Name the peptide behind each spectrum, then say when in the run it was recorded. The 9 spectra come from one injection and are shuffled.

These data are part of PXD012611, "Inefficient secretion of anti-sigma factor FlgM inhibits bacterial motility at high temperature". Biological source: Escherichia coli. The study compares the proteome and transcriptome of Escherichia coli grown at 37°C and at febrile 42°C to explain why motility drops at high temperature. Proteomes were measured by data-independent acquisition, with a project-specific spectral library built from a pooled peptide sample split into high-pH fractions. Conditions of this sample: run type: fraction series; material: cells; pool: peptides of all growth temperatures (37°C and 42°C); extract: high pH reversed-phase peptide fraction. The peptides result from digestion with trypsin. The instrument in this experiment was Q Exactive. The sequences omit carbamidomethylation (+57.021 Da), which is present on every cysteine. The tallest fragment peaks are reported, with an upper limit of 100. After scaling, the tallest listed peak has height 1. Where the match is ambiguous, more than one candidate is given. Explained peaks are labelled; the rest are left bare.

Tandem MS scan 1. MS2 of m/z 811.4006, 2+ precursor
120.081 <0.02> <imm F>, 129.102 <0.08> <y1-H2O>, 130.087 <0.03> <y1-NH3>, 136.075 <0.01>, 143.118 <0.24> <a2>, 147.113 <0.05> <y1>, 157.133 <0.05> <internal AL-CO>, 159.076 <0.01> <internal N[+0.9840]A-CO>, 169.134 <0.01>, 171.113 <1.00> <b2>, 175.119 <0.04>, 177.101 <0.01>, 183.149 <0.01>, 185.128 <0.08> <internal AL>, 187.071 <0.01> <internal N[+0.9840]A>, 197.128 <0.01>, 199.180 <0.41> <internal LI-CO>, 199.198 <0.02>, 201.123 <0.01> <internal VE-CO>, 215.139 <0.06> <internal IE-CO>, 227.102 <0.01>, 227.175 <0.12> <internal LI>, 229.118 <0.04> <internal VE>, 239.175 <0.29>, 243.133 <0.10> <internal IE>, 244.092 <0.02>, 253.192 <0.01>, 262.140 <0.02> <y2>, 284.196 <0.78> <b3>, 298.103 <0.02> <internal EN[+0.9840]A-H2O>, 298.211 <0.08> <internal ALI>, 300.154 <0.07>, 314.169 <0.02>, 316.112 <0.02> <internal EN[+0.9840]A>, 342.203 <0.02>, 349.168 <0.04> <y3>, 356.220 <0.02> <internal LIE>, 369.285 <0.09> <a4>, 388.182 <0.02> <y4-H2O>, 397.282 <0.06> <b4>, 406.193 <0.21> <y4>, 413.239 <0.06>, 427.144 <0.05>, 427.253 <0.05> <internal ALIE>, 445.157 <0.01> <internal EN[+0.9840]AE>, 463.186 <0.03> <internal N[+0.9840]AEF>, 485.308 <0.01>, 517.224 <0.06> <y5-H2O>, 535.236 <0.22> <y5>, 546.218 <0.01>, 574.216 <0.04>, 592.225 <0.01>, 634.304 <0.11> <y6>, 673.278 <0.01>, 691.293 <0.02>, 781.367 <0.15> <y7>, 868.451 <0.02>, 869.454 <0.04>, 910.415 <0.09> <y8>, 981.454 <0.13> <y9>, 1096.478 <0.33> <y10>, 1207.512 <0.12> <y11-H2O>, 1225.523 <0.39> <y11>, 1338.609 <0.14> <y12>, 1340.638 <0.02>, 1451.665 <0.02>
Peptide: VALIEN[+0.9840]AEFVEGSDK (prob. 0.99)
tR = 54.9 min

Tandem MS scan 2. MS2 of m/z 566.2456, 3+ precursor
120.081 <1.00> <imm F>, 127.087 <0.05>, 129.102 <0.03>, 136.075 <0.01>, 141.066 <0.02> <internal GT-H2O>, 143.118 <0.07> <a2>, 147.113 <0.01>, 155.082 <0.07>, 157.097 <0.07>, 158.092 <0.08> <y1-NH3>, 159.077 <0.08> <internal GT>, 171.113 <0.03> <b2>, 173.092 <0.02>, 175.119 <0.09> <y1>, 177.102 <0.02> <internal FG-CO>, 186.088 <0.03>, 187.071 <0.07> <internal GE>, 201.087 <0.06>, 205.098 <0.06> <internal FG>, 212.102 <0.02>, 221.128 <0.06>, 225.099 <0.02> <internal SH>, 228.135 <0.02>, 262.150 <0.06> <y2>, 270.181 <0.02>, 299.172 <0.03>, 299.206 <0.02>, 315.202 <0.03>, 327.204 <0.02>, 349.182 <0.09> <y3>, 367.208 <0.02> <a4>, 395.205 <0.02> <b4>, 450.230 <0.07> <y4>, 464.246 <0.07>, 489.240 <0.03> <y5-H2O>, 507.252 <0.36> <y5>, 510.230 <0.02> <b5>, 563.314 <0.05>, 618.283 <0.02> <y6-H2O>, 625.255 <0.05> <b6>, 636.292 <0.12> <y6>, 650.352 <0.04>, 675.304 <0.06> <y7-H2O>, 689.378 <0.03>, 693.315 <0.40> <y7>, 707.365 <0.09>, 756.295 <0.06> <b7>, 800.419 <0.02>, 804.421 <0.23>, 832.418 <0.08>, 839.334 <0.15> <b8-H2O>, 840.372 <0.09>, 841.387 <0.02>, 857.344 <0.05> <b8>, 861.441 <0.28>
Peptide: LGSHN[+0.9840]DMTFGEGTSSR (prob. 0.98)
tR = 28.2 min

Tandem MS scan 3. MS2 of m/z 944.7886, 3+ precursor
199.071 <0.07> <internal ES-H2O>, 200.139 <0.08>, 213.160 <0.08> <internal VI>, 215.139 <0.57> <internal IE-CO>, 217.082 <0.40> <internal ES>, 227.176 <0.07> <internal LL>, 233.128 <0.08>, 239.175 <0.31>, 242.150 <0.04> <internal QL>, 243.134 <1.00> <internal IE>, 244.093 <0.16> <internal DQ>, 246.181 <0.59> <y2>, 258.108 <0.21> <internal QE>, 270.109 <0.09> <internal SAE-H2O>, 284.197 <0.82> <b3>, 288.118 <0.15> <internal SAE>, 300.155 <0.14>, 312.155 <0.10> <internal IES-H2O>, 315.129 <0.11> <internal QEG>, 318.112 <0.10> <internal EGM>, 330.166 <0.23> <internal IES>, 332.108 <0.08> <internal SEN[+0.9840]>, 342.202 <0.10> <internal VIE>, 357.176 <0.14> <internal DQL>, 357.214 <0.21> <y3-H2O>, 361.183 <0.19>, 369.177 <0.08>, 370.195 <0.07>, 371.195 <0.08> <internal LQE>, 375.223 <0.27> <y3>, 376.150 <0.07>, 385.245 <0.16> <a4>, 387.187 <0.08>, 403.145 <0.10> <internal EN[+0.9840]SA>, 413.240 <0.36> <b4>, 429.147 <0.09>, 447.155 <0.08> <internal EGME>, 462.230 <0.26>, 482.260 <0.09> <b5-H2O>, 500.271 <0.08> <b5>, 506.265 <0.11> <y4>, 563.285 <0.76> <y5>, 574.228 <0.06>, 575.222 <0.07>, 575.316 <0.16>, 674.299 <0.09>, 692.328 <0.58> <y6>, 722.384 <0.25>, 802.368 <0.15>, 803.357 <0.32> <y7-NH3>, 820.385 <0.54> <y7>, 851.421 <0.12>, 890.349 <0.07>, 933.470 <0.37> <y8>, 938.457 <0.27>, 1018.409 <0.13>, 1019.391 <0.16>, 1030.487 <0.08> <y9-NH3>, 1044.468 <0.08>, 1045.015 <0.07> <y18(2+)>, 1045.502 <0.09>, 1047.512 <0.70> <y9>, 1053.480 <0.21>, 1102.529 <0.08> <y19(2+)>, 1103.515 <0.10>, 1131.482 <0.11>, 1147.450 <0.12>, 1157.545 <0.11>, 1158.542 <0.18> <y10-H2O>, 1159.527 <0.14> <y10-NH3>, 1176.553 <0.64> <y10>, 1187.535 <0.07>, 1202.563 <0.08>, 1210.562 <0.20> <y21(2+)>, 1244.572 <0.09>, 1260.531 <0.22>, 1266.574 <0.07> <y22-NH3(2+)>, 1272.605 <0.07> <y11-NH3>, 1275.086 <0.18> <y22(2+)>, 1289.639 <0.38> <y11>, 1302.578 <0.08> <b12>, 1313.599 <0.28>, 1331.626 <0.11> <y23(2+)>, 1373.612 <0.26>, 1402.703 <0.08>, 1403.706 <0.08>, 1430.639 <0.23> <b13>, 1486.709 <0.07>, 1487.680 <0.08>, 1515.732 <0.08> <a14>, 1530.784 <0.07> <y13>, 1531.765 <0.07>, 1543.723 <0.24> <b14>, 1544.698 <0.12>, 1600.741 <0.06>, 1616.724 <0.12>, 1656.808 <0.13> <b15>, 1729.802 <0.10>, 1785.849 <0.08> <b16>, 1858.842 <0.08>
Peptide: AVIESEN[+0.9840]SAERDQLLENLQEGMEVK (prob. 0.95)
tR = 66.1 min

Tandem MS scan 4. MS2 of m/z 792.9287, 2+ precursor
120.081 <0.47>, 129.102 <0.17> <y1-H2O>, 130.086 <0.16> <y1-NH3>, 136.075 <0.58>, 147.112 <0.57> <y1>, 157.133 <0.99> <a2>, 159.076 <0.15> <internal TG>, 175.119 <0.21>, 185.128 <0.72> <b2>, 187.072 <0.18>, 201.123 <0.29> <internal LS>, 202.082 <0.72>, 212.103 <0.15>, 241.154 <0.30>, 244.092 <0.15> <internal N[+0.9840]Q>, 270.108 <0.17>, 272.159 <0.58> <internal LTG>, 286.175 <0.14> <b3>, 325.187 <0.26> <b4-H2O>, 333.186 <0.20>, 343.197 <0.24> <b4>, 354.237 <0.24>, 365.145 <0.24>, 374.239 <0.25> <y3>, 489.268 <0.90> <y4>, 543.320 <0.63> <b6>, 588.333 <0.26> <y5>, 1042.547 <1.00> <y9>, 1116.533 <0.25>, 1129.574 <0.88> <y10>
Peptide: ALTGLSPDEIVN[+0.9840]QVK (prob. 0.98)
tR = 54.8 min

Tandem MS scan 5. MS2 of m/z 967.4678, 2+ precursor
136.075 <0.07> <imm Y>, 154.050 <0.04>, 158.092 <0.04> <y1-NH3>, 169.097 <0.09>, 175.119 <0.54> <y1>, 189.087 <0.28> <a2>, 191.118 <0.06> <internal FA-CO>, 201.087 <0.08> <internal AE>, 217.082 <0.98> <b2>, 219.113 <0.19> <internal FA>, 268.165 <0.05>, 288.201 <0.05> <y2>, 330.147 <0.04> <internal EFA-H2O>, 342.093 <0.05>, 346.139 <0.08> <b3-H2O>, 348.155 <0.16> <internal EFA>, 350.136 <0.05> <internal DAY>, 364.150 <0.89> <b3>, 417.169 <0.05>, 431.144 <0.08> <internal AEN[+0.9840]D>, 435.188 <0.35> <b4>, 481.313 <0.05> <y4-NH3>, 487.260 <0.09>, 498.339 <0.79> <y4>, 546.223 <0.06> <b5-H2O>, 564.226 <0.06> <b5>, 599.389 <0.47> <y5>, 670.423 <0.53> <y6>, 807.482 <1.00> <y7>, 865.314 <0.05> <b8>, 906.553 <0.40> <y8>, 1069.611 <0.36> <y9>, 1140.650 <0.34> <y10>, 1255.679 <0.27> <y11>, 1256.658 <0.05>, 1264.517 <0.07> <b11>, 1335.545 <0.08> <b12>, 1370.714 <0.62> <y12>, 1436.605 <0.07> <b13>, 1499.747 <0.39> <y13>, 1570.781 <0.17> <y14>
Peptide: SEFAEN[+0.9840]DAYVHATPLIR (prob. 0.99)
tR = 50.8 min

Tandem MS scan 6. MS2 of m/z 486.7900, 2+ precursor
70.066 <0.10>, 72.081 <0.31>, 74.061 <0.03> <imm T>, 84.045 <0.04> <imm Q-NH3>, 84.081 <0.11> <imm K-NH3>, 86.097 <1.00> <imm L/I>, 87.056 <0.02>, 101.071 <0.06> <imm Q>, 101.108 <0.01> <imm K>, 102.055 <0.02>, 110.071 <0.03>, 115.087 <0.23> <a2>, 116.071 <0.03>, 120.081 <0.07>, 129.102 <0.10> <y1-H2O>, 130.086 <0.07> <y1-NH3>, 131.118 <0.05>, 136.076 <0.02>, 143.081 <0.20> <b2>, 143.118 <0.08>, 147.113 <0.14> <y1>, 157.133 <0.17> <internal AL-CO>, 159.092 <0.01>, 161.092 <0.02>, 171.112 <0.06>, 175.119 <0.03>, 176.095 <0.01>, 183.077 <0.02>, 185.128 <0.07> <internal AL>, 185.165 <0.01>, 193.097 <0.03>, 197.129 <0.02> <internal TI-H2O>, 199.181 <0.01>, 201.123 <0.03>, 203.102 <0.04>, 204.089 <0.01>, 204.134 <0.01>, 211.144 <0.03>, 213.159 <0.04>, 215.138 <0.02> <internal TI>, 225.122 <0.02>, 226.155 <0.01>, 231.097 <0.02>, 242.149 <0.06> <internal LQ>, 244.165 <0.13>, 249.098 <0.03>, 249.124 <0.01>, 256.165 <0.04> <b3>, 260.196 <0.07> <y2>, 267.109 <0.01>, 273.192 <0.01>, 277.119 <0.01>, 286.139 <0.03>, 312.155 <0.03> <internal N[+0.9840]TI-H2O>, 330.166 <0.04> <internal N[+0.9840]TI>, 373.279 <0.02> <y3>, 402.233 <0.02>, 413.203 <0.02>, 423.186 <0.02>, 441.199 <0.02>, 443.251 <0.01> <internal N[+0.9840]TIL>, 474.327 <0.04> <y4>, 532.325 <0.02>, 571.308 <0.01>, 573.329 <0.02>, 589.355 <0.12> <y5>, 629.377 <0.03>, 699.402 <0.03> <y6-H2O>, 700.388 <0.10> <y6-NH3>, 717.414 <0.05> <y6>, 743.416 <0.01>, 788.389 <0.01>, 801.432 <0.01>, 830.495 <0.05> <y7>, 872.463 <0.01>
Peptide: AALQN[+0.9840]TILK (prob. 0.99)
tR = 35.1 min

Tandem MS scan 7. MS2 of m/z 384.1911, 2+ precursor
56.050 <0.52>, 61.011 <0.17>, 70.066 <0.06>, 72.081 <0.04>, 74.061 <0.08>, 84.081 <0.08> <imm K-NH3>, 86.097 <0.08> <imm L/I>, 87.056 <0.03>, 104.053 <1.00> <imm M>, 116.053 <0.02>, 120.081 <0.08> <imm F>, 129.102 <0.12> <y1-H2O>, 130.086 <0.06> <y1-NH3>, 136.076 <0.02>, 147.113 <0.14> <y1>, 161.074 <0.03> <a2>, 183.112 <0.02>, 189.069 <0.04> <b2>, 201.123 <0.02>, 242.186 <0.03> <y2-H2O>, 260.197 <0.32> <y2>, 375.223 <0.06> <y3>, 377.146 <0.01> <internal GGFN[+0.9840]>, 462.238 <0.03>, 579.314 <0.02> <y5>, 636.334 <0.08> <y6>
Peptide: MGGFN[+0.9840]LK (prob. 0.99)
tR = 32.9 min

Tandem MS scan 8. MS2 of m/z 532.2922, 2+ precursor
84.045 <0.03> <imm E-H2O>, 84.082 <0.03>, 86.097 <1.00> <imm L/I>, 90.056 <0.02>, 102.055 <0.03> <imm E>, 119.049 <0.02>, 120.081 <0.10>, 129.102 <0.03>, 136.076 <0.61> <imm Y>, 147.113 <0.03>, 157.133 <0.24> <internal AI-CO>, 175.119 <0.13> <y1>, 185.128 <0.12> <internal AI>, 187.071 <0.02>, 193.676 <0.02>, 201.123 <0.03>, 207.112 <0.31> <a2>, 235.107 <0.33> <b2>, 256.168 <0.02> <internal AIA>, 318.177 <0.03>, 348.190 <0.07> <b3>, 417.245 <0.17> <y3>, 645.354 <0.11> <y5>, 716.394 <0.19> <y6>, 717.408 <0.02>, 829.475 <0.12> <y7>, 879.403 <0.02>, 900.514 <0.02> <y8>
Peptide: YAIALN[+0.9840]LER (prob. 0.98)
tR = 51.7 min

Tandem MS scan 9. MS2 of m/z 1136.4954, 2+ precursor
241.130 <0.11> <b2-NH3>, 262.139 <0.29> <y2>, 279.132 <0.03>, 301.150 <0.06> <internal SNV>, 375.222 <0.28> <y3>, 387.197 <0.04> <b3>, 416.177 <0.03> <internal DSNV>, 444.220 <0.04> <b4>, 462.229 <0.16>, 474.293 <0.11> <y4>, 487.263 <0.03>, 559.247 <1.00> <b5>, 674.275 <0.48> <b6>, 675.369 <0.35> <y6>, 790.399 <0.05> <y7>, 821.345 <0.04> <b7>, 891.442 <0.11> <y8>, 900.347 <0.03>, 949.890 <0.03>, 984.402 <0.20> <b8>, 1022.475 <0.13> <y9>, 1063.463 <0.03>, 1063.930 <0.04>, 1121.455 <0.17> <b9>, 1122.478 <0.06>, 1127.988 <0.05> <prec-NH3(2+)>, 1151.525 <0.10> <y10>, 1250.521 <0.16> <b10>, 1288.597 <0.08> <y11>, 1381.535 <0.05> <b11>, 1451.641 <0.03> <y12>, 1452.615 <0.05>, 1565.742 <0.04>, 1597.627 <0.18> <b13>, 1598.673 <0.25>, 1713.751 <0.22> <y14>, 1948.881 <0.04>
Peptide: TREGN[+0.9840]DFYHEMTDSNVIDK (prob. 0.99)
tR = 41.7 min